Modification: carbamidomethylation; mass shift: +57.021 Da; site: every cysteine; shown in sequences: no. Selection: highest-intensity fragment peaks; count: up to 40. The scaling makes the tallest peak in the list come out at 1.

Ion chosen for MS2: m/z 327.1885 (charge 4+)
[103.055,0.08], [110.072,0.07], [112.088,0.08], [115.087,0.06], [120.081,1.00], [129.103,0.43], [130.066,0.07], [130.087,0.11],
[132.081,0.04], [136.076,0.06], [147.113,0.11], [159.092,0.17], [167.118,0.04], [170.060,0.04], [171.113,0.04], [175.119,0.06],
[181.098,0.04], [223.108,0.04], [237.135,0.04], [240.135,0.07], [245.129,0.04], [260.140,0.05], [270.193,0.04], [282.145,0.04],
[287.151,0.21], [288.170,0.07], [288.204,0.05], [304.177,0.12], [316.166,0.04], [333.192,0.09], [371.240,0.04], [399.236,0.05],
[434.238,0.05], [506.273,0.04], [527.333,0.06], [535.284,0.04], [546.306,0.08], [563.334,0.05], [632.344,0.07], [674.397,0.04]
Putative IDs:
1. FRLEKPTTWK | near certain
Calculated mass: 1304.7241 Da
Precursor mass error: +0.6 ppm
Bond coverage: 7 of 9
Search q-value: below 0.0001
From protein: NAD binding Rossmann fold oxidoreductase (NCU08882, Q7S754)
Protein positions: 160-169
Observed mass: 1304.725 Da
Ion assignments: immonium R-NH3 (112.088) | immonium F (120.081) | y1-H2O (129.103) | y1-NH3 (130.087) | y1 (147.113) | immonium W (159.092) | int RL (270.193) | b2-NH3 (287.151) | b2 (304.177) | y2-NH3 (316.166) | y2 (333.192) | int RLE (399.236) | y3 (434.238) | int RLEK (527.333) | y4 (535.284) | b4 (546.306) | y5 (632.344) | b5 (674.397)

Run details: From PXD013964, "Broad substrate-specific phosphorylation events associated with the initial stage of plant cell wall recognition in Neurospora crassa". The sample was taken from Neurospora crassa. Sample details: strain: FGSC 2489; genotype: wild type; medium: Vogel's salts, pre-grown on 2% sucrose; treatment: D-xylose; dose: 2 mM; time: 2 minute. The peptides result from digestion with trypsin. MS/MS acquired on Q Exactive.